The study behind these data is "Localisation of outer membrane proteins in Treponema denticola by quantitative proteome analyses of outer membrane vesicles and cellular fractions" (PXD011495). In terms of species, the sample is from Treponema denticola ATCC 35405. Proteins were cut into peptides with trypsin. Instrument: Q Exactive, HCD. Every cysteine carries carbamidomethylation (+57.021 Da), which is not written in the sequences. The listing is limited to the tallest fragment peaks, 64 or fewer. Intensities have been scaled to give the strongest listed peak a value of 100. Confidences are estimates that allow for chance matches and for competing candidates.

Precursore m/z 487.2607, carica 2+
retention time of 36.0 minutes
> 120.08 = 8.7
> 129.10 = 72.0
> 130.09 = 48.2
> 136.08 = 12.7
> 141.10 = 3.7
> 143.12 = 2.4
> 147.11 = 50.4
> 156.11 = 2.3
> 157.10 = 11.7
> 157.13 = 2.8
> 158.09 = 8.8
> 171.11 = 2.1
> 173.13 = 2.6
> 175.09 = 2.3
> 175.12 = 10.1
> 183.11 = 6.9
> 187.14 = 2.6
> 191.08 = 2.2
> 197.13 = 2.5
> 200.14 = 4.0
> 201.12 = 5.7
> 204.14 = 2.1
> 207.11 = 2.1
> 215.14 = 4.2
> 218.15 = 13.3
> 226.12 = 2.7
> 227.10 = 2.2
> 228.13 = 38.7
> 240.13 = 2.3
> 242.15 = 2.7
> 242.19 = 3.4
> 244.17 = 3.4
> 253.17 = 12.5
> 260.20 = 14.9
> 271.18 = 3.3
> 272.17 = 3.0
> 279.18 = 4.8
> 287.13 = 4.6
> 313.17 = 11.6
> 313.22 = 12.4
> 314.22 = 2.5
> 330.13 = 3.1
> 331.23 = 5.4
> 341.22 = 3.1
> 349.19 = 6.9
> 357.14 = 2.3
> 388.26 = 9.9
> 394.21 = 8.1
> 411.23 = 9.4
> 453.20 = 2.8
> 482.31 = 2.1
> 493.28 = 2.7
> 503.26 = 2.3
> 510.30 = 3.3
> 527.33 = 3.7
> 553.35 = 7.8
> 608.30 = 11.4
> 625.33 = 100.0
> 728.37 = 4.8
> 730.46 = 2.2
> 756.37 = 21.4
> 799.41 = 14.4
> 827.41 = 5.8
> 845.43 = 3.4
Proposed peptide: [Delta:H(2)C(2)]-IRDVDMAK
Confidence: good
Also possible: none close
Modifications: an acetaldehyde adduct on the N-terminus; Calculated monoisotopic mass: 972.5063 Da; Precursor mass error: +0.6 ppm; Share of listed intensity explained: 62%; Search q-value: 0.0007; Source protein: Flagellin (TDE_1004, Q73NZ6); Location: 245-252; Taxon: Treponema denticola; Observed mass: 972.507 Da
Annotation:
147.11  y1
218.15  y2
349.19  y3
411.23  b3
510.30  b4
625.33  b5
313.17  b5++
756.37  b6
827.41  b7
129.10  y1-H2O
130.09  y1-NH3
200.14  y2-H2O
201.12  y2-NH3
279.18  b2-NH3
394.21  b3-NH3
493.28  b4-NH3
608.30  b5-NH3
482.31  a4
728.37  a6
799.41  a7
330.13  internal DVD